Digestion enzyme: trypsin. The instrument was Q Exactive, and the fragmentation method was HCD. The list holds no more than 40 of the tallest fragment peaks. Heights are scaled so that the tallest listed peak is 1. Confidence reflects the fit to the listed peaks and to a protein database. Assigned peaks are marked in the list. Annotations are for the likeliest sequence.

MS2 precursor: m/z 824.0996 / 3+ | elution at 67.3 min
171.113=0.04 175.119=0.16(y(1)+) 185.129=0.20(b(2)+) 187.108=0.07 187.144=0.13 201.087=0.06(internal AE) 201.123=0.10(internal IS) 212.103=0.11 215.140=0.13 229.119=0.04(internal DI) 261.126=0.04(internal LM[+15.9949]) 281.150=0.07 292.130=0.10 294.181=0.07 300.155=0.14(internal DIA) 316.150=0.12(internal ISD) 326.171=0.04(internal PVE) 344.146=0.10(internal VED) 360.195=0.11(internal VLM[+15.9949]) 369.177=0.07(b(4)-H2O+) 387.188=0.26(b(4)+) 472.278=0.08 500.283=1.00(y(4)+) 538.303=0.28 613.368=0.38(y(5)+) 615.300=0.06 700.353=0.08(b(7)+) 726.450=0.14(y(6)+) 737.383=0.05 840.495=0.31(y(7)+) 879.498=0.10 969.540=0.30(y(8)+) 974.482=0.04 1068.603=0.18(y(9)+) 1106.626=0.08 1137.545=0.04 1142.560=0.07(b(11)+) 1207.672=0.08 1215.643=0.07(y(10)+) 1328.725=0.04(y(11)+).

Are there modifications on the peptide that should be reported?
Yes, the peptide has oxidation on M13.

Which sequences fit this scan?
AISDIAEVEDVLM[+15.9949]VENIIPVER (prob. 99%)

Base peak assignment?
The peak at m/z 500.283 is assigned to y(4)+, which represents the last 4 residues (PVER), charge 1+.

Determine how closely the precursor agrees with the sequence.
The theoretical m/z is 824.0964, which gives an error of +3.9 ppm.

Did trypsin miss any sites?
It has none.

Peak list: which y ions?
y1, y4, y5, y6, y7, y8, y9, y10 and y11.